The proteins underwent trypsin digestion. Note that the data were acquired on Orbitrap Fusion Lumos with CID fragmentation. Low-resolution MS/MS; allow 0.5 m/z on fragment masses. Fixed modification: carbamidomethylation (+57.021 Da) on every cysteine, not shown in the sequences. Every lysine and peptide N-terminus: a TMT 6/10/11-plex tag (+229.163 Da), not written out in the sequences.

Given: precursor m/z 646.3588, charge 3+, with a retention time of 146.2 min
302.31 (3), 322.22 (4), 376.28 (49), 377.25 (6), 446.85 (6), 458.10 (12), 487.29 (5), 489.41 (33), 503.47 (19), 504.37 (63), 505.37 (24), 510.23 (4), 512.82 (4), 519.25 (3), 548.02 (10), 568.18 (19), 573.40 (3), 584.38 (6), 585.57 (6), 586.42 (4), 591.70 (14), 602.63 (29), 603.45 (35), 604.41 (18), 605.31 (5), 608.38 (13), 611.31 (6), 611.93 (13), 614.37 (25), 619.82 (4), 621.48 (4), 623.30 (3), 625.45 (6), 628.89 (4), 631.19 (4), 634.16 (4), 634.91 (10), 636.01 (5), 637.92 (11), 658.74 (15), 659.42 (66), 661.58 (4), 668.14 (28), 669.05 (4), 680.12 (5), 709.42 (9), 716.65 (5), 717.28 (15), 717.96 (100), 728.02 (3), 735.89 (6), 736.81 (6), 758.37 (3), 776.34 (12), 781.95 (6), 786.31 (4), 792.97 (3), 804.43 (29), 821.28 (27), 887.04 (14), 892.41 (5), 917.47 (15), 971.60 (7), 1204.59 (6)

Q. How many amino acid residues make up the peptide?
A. Its length is 12 residues.

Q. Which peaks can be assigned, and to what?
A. y1 = 376.28, y2 = 504.37, y3 = 603.45, y3^2 = 302.31, y4 = 716.65, b5 = 892.41, b6^2 = 503.47, b7^2 = 568.18, b8^2 = 611.31, b9^2 = 668.14, b10^2 = 717.28, y2-NH3 = 487.29, y6-H2O^2 = 458.10, b8-NH3 = 1204.59, y2 13C = 505.37

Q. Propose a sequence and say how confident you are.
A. M[Oxidation]LNQCLESLVQK [99%]

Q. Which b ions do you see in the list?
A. b5, b6, b7, b8, b9 and b10.

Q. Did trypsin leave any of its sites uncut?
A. None.

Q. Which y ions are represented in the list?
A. y1, y2, y3 and y4.

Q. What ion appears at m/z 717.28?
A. The signal at m/z 717.28 corresponds to b10^2, namely the first 10 residues (MLNQCLESLV), charge 2+.